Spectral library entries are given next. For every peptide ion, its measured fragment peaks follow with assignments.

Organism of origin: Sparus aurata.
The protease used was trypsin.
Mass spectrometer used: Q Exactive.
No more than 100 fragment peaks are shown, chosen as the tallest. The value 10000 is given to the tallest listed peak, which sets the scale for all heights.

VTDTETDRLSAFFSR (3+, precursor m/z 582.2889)
120.081	3416 (immonium F)
128.107	4031
129.102	950
130.086	1520
136.075	4829
143.117	5840
147.112	2487
171.076	1079
171.112	1298
173.128	3389 (a2)
175.118	3464 (y1)
175.402	826
183.112	953 (b2-H2O)
189.086	902 (int TD-CO)
201.123	2429 (b2)
203.102	829
208.923	966
217.081	1522 (int TD)
227.994	781
245.124	1221 (y2-NH3)
248.153	895
250.631	913
265.117	1151
293.112	1927
305.650	883 (y5-NH3^2)
344.907	856
410.148	890
445.275	1235
472.232	957
492.273	1837 (y8^2)
542.826	1100
564.274	4060
587.379	994
597.098	944
600.311	3083 (y10^2)
603.275	969
627.321	1255 (y5)
642.866	2898
664.833	1276 (y11^2)
693.336	850
707.386	2656
714.355	2927 (y6)
715.355	9580 (y12^2)
764.357	1252 (y13-NH3^2)
772.868	10000 (y13^2)
780.406	988
783.288	1085
788.917	3318
814.386	1604 (y14-H2O^2)
823.390	7666 (y14^2)
827.441	1323 (y7)
863.962	994
961.413	1375
963.430	1198
1106.912	1108
1189.104	1082
1485.632	1025
1768.078	1125
How sure: 0.99